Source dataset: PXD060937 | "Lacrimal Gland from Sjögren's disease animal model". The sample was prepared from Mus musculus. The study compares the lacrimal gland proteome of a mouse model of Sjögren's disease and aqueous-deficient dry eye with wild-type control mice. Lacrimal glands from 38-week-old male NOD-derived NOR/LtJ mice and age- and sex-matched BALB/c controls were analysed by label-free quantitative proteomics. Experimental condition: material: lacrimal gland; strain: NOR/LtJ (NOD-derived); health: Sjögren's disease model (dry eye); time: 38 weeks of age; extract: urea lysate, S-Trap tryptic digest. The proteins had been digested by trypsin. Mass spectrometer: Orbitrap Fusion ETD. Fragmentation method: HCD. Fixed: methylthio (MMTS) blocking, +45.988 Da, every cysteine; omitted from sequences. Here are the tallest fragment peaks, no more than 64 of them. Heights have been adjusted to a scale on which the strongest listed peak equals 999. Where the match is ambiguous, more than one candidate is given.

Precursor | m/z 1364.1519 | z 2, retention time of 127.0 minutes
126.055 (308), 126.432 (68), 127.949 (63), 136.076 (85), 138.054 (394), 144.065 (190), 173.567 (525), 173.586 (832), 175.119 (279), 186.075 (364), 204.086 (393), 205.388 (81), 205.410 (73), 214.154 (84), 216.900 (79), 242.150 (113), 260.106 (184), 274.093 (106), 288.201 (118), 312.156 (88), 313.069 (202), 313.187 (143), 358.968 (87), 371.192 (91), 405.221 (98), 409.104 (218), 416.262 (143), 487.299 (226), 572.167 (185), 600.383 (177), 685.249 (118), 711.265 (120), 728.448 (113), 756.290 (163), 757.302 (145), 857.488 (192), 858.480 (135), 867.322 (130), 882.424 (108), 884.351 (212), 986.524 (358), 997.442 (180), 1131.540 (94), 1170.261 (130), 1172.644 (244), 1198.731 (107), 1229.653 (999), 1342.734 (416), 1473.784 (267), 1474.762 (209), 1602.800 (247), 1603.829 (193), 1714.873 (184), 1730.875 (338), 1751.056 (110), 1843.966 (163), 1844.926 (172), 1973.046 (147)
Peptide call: YCMQLAQIQEMIGSVEEQLAQLR (prob. 0.99)
Modified residues: only the fixed ones; Monoisotopic mass: 2726.2900 Da; Precursor mass error: -0.3 ppm; Share of listed intensity explained: 53%; Bond coverage: 19 of 22; Measured neutral mass: 2726.289 Da
Labelled peaks:
126.055 308 unknown
126.432 68 unknown
127.949 63 unknown
136.076 85 immonium Y
138.054 394 unknown
144.065 190 unknown
173.567 525 unknown
173.586 832 unknown
175.119 279 y1+
186.075 364 unknown
204.086 393 unknown
205.388 81 unknown
205.410 73 unknown
214.154 84 QL-CO internal
216.900 79 unknown
242.150 113 QL internal
260.106 184 MQ internal
274.093 106 unknown
288.201 118 y2+
312.156 88 unknown
313.069 202 b2+
313.187 143 QLA internal
358.968 87 unknown
371.192 91 IQE internal
405.221 98 unknown
409.104 218 CMQ internal
416.262 143 y3+
487.299 226 y4+
572.167 185 b4+
600.383 177 y5+
685.249 118 b5+
711.265 120 unknown
728.448 113 y6+
756.290 163 b6+
757.302 145 unknown
857.488 192 y7+
858.480 135 unknown
867.322 130 b7-NH3+
882.424 108 unknown
884.351 212 b7+
986.524 358 y8+
997.442 180 b8+
1131.540 94 unknown
1170.261 130 unknown
1172.644 244 y10+
1198.731 107 unknown
1229.653 999 y11+
1342.734 416 y12+
1473.784 267 y13+
1474.762 209 unknown
1602.800 247 y14+
1603.829 193 unknown
1714.873 184 unknown
1730.875 338 y15+
1751.056 110 unknown
1843.966 163 y16+
1844.926 172 unknown
1973.046 147 unknown